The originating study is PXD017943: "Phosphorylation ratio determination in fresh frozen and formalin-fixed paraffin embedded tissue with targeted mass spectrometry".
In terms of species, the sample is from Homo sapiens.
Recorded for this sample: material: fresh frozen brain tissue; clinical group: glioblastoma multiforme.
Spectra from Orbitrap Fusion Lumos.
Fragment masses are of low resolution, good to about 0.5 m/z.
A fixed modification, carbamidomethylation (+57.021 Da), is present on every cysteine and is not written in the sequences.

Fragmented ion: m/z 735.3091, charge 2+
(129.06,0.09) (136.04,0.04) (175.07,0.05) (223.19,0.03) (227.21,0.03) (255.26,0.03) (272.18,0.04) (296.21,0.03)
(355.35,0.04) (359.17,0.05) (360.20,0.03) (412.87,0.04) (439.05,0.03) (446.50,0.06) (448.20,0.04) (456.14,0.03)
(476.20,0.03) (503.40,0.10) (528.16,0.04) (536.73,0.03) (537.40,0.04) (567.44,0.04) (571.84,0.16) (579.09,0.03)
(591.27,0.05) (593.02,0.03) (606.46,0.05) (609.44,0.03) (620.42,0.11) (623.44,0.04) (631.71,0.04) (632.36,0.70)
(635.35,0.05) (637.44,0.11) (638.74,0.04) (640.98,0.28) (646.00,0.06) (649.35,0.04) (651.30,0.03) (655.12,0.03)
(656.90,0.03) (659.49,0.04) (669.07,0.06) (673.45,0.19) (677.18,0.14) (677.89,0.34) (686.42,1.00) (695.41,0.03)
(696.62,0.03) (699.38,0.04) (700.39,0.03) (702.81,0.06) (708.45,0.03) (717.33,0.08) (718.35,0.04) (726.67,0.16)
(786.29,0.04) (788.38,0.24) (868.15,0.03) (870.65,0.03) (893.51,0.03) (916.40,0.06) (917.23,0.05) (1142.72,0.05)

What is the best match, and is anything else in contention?
CS(+79.97)PEKDGLGSSPR [99%]

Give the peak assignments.
- 175.07: y_1
- 255.26: y_2-NH3
- 272.18: y_2
- 359.17: y_3
- 456.14: b_4-H3PO4
- 503.40: y_5
- 571.84: y_11 2+
- 673.45: y_7
- 686.42: precursor-H3PO4 2+
- 699.38: b_6-H3PO4
- 726.67: precursor-H2O 2+
- 788.38: y_8
- 916.40: y_9
- 1142.72: y_11

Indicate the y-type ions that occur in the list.
y1, y2, y3, y5, y7, y8, y9 and y11.